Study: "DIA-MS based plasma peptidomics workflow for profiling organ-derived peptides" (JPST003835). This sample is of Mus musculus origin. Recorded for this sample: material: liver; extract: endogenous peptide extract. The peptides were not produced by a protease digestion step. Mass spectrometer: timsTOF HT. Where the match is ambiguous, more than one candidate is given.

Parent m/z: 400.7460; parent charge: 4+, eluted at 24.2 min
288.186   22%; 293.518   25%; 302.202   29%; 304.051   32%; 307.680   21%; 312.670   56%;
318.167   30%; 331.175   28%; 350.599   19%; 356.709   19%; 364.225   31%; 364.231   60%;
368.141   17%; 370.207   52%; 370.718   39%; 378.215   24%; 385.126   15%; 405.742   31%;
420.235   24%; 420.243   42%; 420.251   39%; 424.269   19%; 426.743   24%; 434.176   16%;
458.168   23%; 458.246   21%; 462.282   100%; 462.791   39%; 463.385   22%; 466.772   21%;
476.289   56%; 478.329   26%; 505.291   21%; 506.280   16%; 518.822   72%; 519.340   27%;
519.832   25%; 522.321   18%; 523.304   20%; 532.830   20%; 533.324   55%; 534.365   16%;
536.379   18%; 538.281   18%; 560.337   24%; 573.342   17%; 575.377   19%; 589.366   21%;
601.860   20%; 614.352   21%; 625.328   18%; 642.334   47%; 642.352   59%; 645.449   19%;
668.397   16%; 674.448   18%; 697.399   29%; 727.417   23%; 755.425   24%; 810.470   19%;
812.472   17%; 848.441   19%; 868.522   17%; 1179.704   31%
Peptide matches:
  RGYKHPVLLLHPLG (fairly confident)
Elemental formula: C76H122N22O16
Calculated mass: 1598.9409 Da
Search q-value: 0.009
Precursor neutral mass: 1598.955 Da
What each peak is: 312.670: b5-18^2, 370.207: b6^2, 476.289: b8^2, 505.291: b4, 532.830: b9^2, 589.366: b10^2, 625.328: b5-17, 642.352: b5